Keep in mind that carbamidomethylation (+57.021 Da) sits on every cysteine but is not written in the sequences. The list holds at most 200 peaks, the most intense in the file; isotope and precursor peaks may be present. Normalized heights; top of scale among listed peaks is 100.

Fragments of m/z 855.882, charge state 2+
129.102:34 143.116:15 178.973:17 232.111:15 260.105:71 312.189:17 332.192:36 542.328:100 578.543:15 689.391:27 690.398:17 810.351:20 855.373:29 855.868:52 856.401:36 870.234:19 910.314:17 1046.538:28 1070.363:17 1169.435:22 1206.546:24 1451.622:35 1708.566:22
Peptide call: VCMNCGYHFPLNAK, fairly high, 90%
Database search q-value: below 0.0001 | From protein: Acetyl-coenzyme A carboxylase carboxyl transferase subunit beta (accD, A0ABM5LZR9) | Order not shown by the fragments: V1-C2, M3-C5, G6-H8, P10-L11, N12-K14
Assignments: y3 332.192, y5 542.328, y6 689.391, y9 1046.538, b2 260.105, b9 1169.435, y1-H2O 129.102, a2 232.111, y6+i 690.398

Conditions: Species: Bacillus atrophaeus ATCC 9372. Recorded for this sample: strain: ATCC 9372; material: spores; extract: SDS-PAGE single band, trypsin digest. Protein digestion was performed with trypsin. For these measurements the instrument was Q Exactive HF.